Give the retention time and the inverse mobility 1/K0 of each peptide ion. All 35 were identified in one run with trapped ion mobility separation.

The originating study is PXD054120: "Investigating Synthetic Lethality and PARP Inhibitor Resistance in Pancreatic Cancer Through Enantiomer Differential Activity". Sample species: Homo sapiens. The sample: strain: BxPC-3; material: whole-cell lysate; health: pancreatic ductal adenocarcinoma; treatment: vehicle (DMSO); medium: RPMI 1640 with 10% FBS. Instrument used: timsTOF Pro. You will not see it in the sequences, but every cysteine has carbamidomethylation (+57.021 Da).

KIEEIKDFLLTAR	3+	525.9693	36.2	0.795
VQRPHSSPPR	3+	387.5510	8.5	0.755
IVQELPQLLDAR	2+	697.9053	39.7	0.971
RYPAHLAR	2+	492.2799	10.8	0.834
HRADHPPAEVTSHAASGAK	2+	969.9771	10.7	1.091
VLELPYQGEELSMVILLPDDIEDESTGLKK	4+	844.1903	57.8	1.018
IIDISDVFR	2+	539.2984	44.6	0.834
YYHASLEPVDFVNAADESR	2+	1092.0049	36.8	1.157
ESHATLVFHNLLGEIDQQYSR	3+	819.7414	42.7	0.915
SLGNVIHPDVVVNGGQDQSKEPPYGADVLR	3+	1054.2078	35.5	1.020
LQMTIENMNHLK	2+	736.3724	28.4	1.013
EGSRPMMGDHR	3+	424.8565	9.0	0.704
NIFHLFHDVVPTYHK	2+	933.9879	36.5	1.139
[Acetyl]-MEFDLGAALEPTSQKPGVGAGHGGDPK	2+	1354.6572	42.3	1.312
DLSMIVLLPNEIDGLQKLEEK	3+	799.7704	56.4	1.033
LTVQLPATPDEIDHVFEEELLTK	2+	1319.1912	54.8	1.307
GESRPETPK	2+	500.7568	10.3	0.808
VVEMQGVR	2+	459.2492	11.2	0.760
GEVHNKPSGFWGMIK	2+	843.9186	28.4	1.052
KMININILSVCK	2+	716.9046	35.6	0.973
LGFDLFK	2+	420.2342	42.7	0.723
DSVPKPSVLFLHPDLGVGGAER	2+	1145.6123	40.0	1.225
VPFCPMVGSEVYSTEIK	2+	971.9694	40.7	1.129
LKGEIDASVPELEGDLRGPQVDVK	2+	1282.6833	36.3	1.268
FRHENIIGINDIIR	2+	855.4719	33.4	1.059
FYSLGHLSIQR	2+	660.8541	31.0	0.967
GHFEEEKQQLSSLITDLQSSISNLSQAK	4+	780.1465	54.1	0.865
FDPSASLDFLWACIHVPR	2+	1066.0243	57.0	1.334
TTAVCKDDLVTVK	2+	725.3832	20.6	0.986
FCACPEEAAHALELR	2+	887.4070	33.2	1.113
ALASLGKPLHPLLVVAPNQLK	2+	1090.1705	37.6	1.255
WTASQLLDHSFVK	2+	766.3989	38.0	1.050
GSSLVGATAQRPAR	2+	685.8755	14.9	0.983
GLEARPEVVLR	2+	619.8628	24.6	0.923
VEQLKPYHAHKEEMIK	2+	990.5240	14.4	1.136